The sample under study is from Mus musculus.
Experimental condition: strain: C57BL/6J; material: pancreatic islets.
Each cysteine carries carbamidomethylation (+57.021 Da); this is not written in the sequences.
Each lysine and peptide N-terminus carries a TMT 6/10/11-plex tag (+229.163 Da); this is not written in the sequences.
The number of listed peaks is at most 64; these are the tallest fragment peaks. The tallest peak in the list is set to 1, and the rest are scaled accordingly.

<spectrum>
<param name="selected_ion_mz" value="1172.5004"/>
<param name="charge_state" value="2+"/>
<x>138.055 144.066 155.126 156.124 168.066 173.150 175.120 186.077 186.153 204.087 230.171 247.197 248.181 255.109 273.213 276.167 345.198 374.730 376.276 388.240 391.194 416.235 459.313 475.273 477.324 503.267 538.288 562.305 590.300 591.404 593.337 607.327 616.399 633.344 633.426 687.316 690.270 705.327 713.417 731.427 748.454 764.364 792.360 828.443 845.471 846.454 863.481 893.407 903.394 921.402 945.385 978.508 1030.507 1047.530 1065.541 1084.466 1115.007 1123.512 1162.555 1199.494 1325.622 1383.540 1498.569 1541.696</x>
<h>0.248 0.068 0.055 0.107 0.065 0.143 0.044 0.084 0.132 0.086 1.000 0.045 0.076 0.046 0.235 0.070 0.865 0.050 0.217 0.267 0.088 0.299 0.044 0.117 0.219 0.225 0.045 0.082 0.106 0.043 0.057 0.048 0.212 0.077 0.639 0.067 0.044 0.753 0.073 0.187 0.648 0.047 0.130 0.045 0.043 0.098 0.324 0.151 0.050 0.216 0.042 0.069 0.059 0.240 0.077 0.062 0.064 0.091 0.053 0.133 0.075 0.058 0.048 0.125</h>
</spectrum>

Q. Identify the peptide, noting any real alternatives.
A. DASSDSEYDS[+79.9663]DDDRTK
Estimated confidence: 99%
Also possible: none

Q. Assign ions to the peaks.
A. 376.276: y1 | 477.324: y2 | 633.426: y3 | 748.454: y4 | 863.481: y5 | 978.508: y6 | 345.198: b1 | 416.235: b2 | 503.267: b3 | 590.300: b4 | 705.327: b5 | 792.360: b6 | 921.402: b7 | 1084.466: b8 | 1199.494: b9 | 459.313: y2-H2O | 616.399: y3-NH3 | 731.427: y4-NH3 | 845.471: y5-H2O | 846.454: y5-NH3 | 1047.530: y7-H3PO4 | 1162.555: y8-H3PO4 | 1325.622: y9-H3PO4 | 1541.696: y11-H3PO4 | 687.316: b5-H2O | 903.394: b7-H2O | 1383.540: b11-H3PO4 | 1498.569: b12-H3PO4 | 388.240: a2 | 475.273: a3 | 562.305: a4 | 764.364: a6 | 893.407: a7 | 1123.512: precursor-H3PO4(2+) | 230.171: whole tag

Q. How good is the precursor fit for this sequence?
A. m/z (calc) = 1172.4969; error = +3.0 ppm.